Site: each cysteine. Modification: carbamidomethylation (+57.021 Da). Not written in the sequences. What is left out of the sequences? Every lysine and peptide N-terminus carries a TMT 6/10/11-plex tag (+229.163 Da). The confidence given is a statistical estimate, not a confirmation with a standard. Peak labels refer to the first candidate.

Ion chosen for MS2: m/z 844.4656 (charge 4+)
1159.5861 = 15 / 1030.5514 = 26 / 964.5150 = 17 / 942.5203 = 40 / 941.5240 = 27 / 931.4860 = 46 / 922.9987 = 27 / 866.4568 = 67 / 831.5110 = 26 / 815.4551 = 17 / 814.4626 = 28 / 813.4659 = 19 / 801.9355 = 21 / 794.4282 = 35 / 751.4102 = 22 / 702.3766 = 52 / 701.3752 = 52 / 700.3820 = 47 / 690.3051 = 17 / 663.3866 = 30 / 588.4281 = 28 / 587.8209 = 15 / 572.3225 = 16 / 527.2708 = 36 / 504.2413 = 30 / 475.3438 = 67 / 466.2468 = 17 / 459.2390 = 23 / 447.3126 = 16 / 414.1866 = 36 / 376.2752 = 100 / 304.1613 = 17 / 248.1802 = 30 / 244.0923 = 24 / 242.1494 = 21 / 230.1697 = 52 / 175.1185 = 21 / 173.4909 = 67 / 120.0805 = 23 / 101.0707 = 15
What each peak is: imm Q = 101.0707; intact tag = 230.1697; y1 = 376.2752; y2 = 475.3438; b6^2+ = 587.8209; y3 = 588.4281; b9^2+ = 751.4102; b10^2+ = 801.9355; y12-18^2+ = 813.4659; y5 = 831.5110; b11^2+ = 866.4568; b12^2+ = 922.9987; b13-18^2+ = 964.5150; b14^2+ = 1030.5514; b16^2+ = 1159.5861
Assignment: LEDKDDLDVTELTNEELLDQLVK
Est. probability: 99%
Modifications: only the fixed ones
Molecular formula: C139[13C]12H251N30[15N]3O52
Precursor error: +0.3 ppm
Neutral mass: 3373.833 Da
Likely interfering peptide: NDLQLQVQAEQDNLADAEER, charge 3, m/z 843.41; its peaks: y1 = 175.1185; y2 = 304.1613; b2 = 459.2390; y4 = 504.2413; b3 = 572.3225; y6 = 690.3051; b4 = 700.3820; b6 = 941.5240

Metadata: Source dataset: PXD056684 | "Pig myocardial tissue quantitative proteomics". Sample from Sus scrofa domesticus. Experimental condition: strain: Large White; material: myocardial tissue. Proteins were subjected to digestion with trypsin. Instrument and fragmentation method: Orbitrap Fusion, HCD.